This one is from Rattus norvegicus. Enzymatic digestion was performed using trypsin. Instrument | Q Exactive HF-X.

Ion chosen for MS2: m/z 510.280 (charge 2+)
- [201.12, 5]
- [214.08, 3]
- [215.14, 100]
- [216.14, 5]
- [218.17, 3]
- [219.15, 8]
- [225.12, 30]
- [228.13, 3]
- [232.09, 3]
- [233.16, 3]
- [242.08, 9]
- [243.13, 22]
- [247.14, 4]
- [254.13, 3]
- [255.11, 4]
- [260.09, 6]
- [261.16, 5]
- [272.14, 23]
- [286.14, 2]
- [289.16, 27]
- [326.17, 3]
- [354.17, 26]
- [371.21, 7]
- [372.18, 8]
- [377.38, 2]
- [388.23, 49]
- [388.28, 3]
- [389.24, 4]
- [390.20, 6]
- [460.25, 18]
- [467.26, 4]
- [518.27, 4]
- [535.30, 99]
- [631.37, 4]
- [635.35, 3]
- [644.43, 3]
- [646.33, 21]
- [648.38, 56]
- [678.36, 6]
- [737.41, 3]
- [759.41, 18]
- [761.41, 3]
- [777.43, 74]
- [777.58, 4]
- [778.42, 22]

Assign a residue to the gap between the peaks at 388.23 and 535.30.
The distance between the peaks is 147.07, which fits the residue mass of phenylalanine (F), 147.07.

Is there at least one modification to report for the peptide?
None to report.

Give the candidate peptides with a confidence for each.
EIELFVNR (confidence 0.99)

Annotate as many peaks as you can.
a2 (215.14), b2-H2O (225.12), b2 (243.13), LF internal (261.16), y2-NH3 (272.14), y2 (289.16), b3-H2O (354.17), y3-NH3 (371.21), b3 (372.18), y3 (388.23), ELF internal (390.20), y4-NH3 (518.27), y4 (535.30), y5 (648.38), y6-H2O (759.41), y6 (777.43)

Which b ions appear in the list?
b2 and b3.

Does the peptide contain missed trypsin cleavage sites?
Zero missed sites.

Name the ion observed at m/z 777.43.
m/z 777.43 is assigned as y6, that is, the last 6 residues (ELFVNR), charge 1+.